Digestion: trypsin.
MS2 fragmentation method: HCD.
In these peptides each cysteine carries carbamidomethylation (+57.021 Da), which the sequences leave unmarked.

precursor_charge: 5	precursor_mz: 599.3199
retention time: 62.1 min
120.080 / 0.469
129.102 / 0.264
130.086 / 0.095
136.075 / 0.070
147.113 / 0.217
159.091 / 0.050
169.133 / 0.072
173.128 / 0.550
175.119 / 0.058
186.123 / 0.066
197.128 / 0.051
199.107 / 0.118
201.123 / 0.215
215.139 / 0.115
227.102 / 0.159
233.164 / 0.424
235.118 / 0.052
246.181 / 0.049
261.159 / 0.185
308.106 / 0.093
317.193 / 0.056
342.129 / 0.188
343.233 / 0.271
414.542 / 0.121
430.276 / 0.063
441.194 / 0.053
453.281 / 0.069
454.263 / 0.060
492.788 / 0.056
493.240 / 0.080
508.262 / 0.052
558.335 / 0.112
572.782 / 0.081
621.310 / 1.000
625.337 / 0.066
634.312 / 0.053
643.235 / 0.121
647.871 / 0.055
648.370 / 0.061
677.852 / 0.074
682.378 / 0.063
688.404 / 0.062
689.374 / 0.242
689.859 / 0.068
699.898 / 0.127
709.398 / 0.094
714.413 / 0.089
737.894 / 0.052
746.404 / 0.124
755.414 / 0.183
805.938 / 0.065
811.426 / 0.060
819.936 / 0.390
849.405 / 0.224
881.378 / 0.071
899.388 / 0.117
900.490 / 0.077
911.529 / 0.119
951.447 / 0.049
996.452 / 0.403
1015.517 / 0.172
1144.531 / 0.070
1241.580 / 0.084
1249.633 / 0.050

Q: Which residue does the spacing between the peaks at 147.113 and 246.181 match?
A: The separation is 99.068, consistent with valine (V) at residue mass 99.068.

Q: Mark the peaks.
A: y1 147.113, y2 246.181, y3 343.233, y6 714.413, y7 900.490, y8 1015.517, y8²⁺ 508.262, y9²⁺ 572.782, y10²⁺ 621.310, y10³⁺ 414.542, y11²⁺ 677.852, b2 261.159, b6 688.404, b11²⁺ 647.871, b13²⁺ 755.414, b14²⁺ 819.936, y1-H2O 129.102, y1-NH3 130.086, y4-H2O 453.281, y4-NH3 454.263, b12-H2O²⁺ 682.378, b13-H2O²⁺ 746.404, b14-NH3²⁺ 811.426, a2 233.164, int. PV-CO 169.133, int. GK 186.123, int. PV 197.128, int. PE-CO 199.107, int. PE 227.102, int. PH 235.118, int. PED 342.129, int. PEDWD 643.235, F immonium 120.080, W immonium 159.091, b11²⁺+i 648.370

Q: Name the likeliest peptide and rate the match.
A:
- FLEGKIKPHLMSQELPEDWDKQPVK	confident, 99%

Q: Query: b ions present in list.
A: b2, b6, b11, b13 and b14.

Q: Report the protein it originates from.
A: Protein disulfide-isomerase (P4HB, P07237), residues 346 to 370.